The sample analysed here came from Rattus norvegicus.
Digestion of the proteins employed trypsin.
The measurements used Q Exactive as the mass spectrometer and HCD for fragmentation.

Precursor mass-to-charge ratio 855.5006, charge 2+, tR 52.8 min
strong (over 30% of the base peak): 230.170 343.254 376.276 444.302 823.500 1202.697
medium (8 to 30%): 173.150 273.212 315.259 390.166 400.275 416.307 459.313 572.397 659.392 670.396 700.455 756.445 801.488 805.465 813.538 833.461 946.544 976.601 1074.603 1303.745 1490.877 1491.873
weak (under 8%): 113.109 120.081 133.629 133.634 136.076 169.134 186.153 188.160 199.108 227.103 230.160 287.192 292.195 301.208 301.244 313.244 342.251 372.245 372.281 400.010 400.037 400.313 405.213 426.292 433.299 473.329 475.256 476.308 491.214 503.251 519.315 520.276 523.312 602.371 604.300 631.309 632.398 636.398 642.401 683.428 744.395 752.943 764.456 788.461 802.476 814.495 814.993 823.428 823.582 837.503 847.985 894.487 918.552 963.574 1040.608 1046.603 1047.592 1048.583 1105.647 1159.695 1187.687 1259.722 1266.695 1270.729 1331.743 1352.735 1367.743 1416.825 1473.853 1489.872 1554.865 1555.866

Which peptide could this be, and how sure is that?
[+229.1629]-LTPEYLQLM[+15.9949]K[+229.1629], 99%

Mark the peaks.
Imm-Y 136.076
whole tag 230.170
a1 315.259
b1 343.254
y1 376.276
int(PEY) 390.166
int(YLQ) 405.213
a2 416.307
b2-H2O 426.292
b2 444.302
y2-CH4SO 459.313
int(TPEY) 491.214
int(PEYL) 503.251
y2 523.312
y3-CH4SO 572.397
int(PEYLQ) 631.309
y3 636.398
a4 642.401
b4 670.396
y4-CH4SO 700.455
int(PEYLQL) 744.395
y4 764.456
a5 805.465
y5-CH4SO 813.538
precursor-CH4SO++ 823.500
b5 833.461
a6 918.552
b6 946.544
y6-CH4SO 976.601
y6 1040.608
a7 1046.603
b7 1074.603
y7-CH4SO 1105.647
a8 1159.695
b8 1187.687
y8-CH4SO 1202.697
y8 1266.695
b9-CH4SO 1270.729
y9-CH4SO 1303.745
y9 1367.743